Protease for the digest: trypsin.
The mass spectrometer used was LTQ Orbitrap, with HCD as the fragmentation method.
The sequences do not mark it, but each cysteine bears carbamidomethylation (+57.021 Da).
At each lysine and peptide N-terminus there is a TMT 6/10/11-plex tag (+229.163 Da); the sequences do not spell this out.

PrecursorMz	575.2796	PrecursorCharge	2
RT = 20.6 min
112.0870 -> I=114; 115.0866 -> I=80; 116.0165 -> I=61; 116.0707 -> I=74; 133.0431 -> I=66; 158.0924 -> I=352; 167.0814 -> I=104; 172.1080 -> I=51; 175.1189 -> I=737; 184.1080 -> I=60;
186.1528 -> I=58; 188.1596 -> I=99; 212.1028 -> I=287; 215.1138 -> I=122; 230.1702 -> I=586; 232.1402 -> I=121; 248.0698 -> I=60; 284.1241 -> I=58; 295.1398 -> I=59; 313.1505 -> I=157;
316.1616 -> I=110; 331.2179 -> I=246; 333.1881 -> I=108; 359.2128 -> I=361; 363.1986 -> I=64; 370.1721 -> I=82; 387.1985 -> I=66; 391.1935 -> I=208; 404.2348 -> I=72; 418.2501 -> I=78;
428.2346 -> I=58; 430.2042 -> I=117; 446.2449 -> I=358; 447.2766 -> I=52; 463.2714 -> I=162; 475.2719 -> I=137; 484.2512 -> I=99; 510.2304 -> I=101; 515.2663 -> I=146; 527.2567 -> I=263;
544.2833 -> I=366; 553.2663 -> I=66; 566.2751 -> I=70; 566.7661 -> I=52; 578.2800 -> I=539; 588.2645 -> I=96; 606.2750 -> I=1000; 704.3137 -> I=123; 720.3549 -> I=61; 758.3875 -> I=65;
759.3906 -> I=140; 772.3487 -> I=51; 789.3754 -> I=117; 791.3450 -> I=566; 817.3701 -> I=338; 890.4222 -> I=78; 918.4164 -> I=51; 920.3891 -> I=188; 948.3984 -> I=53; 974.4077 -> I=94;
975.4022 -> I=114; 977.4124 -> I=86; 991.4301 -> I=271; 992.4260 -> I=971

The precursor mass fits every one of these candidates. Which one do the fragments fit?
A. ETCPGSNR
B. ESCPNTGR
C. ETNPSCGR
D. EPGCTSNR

It is B, ESCPNTGR.

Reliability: 99%
Peak identities: Imm-R-17 (112.0870), Imm-C(cam) (133.0431), y1-17 (158.0924), y1 (175.1189), int(PN-28) (184.1080), int(PN) (212.1028), y2-17 (215.1138), cleaved tag (230.1702), y2 (232.1402), int(SC) (248.0698), int(PNT-18) (295.1398), int(PNT) (313.1505), y3-17 (316.1616), a1 (331.2179), y3 (333.1881), b1 (359.2128), int(PNTG) (370.1721), a2 (418.2501), b2-18 (428.2346), y4-17 (430.2042), b2 (446.2449), y5-17 (527.2567), y5 (544.2833), precursor-18^2+ (566.2751), precursor-17^2+ (566.7661), a3 (578.2800), b3-18 (588.2645), b3 (606.2750), y6 (704.3137), a5 (789.3754), y7 (791.3450), b5 (817.3701), a6 (890.4222), b6 (918.4164)